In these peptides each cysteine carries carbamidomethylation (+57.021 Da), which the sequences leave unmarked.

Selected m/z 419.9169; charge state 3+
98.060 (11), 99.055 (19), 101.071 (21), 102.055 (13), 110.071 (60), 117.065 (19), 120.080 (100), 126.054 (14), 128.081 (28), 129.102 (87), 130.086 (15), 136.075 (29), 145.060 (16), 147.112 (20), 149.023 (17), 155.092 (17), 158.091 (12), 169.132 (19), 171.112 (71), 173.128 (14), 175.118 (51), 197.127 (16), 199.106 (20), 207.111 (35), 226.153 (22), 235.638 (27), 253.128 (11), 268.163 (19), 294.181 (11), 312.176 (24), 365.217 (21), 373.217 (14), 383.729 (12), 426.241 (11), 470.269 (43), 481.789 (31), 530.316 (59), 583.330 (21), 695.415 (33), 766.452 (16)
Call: TPPPVAPKPPTR - 0.99
PTMs: none; Calculated monoisotopic mass: 1256.7241 Da; Explained intensity: 40%
What each peak is:
98.060 11 n/a
99.055 19 n/a
101.071 21 n/a
102.055 13 n/a
110.071 60 n/a
117.065 19 n/a
120.080 100 n/a
126.054 14 n/a
128.081 28 n/a
129.102 87 n/a
130.086 15 n/a
136.075 29 n/a
145.060 16 n/a
147.112 20 n/a
149.023 17 n/a
155.092 17 n/a
158.091 12 y1-NH3
169.132 19 n/a
171.112 71 a2
173.128 14 n/a
175.118 51 y1
197.127 16 n/a
199.106 20 b2
207.111 35 n/a
226.153 22 n/a
235.638 27 y4++
253.128 11 n/a
268.163 19 a3
294.181 11 int(PPV)
312.176 24 n/a
365.217 21 int(PPVA)
373.217 14 y3
383.729 12 y7++
426.241 11 n/a
470.269 43 y4
481.789 31 y9++
530.316 59 y10++
583.330 21 n/a
695.415 33 y6
766.452 16 y7

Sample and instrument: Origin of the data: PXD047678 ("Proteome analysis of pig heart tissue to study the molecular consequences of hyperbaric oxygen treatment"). Species of origin: Sus scrofa domesticus. Proteins were subjected to digestion with trypsin. These are HCD spectra acquired on Q Exactive.